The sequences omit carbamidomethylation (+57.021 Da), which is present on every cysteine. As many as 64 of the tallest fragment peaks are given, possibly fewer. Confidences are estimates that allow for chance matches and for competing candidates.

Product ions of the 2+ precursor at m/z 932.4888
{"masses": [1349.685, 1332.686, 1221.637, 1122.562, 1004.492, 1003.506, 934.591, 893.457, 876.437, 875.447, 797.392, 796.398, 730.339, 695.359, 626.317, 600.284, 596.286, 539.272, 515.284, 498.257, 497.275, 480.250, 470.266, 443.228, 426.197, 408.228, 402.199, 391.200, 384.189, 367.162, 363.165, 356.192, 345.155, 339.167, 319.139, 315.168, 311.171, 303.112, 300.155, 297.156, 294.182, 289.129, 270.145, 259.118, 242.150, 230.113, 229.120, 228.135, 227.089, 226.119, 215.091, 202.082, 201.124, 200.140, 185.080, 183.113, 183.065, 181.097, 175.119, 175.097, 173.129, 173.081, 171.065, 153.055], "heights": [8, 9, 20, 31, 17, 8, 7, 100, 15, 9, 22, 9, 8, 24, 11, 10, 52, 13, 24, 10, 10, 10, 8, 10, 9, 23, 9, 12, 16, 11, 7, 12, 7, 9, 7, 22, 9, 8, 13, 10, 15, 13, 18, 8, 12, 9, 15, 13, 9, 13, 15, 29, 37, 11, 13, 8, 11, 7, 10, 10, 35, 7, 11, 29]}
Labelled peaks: [(173.129, "a2"), (183.113, "b2-H2O"), (200.140, "internal-NL-CO"), (201.124, "b2"), (202.082, "internal-SN"), (226.119, "internal-QP"), (228.135, "internal-NL"), (230.113, "internal-TQ"), (242.150, "internal-LQ"), (270.145, "b3-H2O"), (294.182, "y2"), (297.156, "internal-LSN-H2O"), (303.112, "internal-GMN"), (315.168, "internal-LSN"), (356.192, "internal-NLQ"), (384.189, "b4-H2O"), (391.200, "y3-NH3"), (402.199, "b4"), (408.228, "y3"), (443.228, "internal-SNLQ"), (497.275, "b5-H2O"), (498.257, "b5-NH3"), (515.284, "b5"), (539.272, "y4"), (596.286, "y5"), (600.284, "internal-PTVGMN"), (626.317, "b6-NH3"), (695.359, "y6"), (796.398, "y7"), (875.447, "y8-H2O"), (876.437, "y8-NH3"), (893.457, "y8"), (1003.506, "y9-H2O"), (1004.492, "y9-NH3"), (1122.562, "y10"), (1221.637, "y11"), (1332.686, "y12-NH3"), (1349.685, "y12")]
Candidate sequences:
1. SLSNLQVTQPTVGMNFK: 99%
Modifications: none
Precursor error: +3.8 ppm
Intensity explained: 71%
From protein: Small ribosomal subunit protein eS17 (RPS17, P08708)
Neutral mass: 1862.963 Da
Order taken from the database: S1-L2, S3-N4, T8-Q9, F16-K17

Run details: Origin (species): Homo sapiens. Pilot test of a modified Multiplexed Inhibitor Bead (MIB) assay, where kinases captured on beads carrying covalently bound inhibitors are released by on-bead trypsin digestion. This dataset holds triplicate runs acquired on three different days to assess the assay's reproducibility. The wider study uses three human cancer cell lines treated with cisplatin and docetaxel. Conditions of this sample: extract: multiplexed inhibitor bead enrichment, on-bead trypsin digestion; method: Q Exactive LC-MS/MS. Peptides were fragmented with HCD.